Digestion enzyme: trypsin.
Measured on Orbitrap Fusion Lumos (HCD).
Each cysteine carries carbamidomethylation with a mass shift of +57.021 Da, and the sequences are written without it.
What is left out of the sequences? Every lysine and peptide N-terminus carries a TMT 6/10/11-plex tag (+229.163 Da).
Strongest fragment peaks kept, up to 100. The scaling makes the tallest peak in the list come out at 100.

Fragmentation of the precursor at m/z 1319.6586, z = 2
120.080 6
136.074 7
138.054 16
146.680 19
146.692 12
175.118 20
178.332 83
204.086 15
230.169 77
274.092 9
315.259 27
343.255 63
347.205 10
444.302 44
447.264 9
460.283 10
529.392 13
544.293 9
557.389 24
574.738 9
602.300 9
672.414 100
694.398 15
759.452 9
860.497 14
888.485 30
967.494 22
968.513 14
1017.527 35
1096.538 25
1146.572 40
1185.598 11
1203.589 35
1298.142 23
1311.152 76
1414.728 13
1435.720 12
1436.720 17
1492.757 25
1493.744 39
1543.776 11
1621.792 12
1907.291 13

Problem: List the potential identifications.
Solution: LTLDSEEEGPLEECLAYLTAR (prob. 0.99)

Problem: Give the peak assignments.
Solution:
  672.414 b4
  230.169 intact tag
  1311.152 p-NH3++
  343.255 b1
  444.302 b2
  1146.572 b8
  1203.589 b9
  1017.527 b7
  888.485 b6
  315.259 a1
  1096.538 y9
  1492.757 y13
  557.389 b3
  967.494 y8
  175.118 y1
  1436.720 y12 13C
  694.398 y6
  860.497 a6
  529.392 a3
  1435.720 y12
  1621.792 y14
  1185.598 b9-H2O
  460.283 y4
  347.205 y3
  759.452 b5
  136.074 Imm-Y

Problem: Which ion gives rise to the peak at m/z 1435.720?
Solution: The peak at m/z 1435.720 is y12: the last 12 residues (PLEECLAYLTAR), charge 1+.